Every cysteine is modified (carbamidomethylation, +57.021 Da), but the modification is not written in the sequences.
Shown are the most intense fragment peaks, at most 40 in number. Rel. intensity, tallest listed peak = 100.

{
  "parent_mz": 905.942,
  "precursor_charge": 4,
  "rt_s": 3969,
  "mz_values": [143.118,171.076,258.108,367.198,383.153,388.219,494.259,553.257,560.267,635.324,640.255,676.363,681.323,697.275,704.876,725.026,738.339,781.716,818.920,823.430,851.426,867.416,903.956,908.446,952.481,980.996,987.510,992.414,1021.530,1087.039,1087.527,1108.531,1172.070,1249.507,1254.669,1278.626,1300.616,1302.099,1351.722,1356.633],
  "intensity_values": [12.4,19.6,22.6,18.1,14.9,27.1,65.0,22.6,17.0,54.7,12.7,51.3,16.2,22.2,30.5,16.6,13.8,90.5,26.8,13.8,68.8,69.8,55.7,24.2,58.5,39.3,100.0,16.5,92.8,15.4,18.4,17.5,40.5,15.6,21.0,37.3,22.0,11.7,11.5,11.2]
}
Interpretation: unassigned
Observed mass: 3619.739 Da

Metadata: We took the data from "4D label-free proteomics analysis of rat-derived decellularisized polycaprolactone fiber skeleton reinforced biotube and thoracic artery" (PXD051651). The sample is from Rattus norvegicus. Conditions of this sample: material: decellularized polycaprolactone fiber reinforced biotube. Proteolysis was carried out with trypsin. Fragmentation: HCD; instrument: Orbitrap Fusion.